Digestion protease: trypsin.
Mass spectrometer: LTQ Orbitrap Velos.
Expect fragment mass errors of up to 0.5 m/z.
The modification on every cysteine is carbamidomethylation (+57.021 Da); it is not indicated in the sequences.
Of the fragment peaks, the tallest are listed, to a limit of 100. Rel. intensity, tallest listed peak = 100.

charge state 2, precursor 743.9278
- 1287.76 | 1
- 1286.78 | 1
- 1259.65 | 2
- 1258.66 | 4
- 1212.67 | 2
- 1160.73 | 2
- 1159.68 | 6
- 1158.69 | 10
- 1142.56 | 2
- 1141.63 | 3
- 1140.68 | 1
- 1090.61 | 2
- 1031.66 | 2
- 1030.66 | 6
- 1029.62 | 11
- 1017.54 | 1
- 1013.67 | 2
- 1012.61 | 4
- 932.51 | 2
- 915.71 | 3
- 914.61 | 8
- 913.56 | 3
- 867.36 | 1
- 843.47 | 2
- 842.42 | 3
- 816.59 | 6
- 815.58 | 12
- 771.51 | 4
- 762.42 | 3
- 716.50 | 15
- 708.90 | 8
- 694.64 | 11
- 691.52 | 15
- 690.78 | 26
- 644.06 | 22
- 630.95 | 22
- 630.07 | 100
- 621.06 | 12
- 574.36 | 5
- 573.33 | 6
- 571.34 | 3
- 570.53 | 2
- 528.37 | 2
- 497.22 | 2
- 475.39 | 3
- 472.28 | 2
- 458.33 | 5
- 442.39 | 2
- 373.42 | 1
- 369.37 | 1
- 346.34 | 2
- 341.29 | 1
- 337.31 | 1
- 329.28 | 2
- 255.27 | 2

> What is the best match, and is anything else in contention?
VTKEDVVAAVEAKK [confident, 99%]

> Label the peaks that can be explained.
m/z 644.06: y12^2
m/z 716.50: y7
m/z 815.58: y8
m/z 694.64: y13^2
m/z 1029.62: y10
m/z 1158.69: y11
m/z 914.61: y9
m/z 1159.68: y11 13C
m/z 816.59: y8 13C
m/z 573.33: b5
m/z 1030.66: y10 13C
m/z 574.36: y5
m/z 771.51: b7
m/z 475.39: y4
m/z 842.42: b8
m/z 915.71: y9 13C
m/z 913.56: b9
m/z 1212.67: b12
m/z 843.47: b8 13C
m/z 1140.68: y11-H2O

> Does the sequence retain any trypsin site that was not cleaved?
Yes: after K3 and K13 (2 in all).

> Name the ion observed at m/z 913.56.
m/z 913.56: b9, the first 9 residues (VTKEDVVAA), charge 1+.

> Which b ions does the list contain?
b5, b7, b8, b9 and b12.

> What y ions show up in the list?
y4, y5, y7, y8, y9, y10, y11, y12 and y13.